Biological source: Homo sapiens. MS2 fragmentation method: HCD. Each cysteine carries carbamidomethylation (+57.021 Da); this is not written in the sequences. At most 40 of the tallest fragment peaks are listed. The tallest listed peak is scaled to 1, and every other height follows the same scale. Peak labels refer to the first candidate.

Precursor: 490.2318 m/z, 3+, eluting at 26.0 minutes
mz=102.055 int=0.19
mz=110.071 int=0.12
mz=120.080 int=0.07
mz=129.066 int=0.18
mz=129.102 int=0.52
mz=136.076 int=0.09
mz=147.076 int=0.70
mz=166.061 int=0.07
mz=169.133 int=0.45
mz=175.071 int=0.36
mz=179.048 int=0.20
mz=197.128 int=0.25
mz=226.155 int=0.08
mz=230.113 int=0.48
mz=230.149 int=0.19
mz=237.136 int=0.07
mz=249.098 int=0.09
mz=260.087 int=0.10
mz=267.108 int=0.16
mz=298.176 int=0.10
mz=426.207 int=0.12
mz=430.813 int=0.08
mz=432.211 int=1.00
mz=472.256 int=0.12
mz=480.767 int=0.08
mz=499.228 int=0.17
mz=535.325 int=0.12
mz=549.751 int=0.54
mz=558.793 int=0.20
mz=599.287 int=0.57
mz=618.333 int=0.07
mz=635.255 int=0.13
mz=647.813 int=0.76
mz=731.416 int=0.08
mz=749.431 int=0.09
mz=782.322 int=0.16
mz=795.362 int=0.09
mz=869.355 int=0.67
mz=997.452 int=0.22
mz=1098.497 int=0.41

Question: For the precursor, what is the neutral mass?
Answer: Take the m/z, subtract 1.00728, multiply what remains by 3, and you get 1467.674 Da.

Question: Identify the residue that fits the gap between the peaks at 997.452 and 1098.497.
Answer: A residue mass of 101.048, that of threonine (T), matches the observed gap of 101.045.

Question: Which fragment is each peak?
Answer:
| m/z | ion |
|---|---|
| 102.06 | imm. E |
| 120.08 | imm. F |
| 147.08 | a2+ |
| 169.13 | internal PV-CO |
| 175.07 | b2+ |
| 179.05 | y1+ |
| 197.13 | internal PV |
| 230.15 | internal TK |
| 298.18 | internal PVT |
| 432.21 | y11+++ |
| 499.23 | y8++ |
| 549.75 | y9++ |
| 599.29 | y10++ |
| 635.26 | y5+ |
| 647.81 | y11++ |
| 782.32 | y6+ |
| 869.36 | y7+ |
| 997.45 | y8+ |
| 1098.50 | y9+ |

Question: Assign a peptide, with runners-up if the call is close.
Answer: SSPVTKSFNRGEC
Reliability: very strong